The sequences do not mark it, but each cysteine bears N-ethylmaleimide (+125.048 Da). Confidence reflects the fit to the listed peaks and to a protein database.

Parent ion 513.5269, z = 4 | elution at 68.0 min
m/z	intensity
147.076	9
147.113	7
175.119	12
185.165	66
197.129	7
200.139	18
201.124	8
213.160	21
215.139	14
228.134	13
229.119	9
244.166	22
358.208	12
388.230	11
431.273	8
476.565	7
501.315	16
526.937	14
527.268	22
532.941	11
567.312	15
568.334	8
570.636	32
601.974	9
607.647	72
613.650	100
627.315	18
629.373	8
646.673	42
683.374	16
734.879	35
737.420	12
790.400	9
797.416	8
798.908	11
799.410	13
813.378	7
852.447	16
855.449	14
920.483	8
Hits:
* LVELQSKVEQEEAHKQR | 0.99
Elemental formula: C87H147N27O30
Calculated monoisotopic mass: 2050.0807 Da
Matched intensity: 55%
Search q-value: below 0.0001
Protein's organism: Drosophila melanogaster
Precursor neutral mass: 2050.078 Da
Residues whose order the peaks leave open: S6-K7, V8-A13, K15-Q16
Peak annotations: 175.119 = y1, 431.273 = y3, 568.334 = y4, 627.315 = y10^2+, 734.879 = y12^2+, 798.908 = y13^2+, 532.941 = y13^3+, 855.449 = y14^2+, 570.636 = y14^3+, 613.650 = y15^3+, 646.673 = y16^3+, 213.160 = b2, 790.400 = y13-NH3^2+, 185.165 = a2, 201.124 = internal VE-CO, 229.119 = internal VE, 799.410 = y13^2+ isotope

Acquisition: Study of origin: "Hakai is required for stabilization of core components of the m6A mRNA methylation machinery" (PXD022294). The sample was taken from Drosophila melanogaster. The sample: strain: S2R+; material: cells; genotype: control knockdown (lacZ dsRNA). Digestion protease: trypsin. Precursors were fragmented using HCD; instrument: Q Exactive Plus.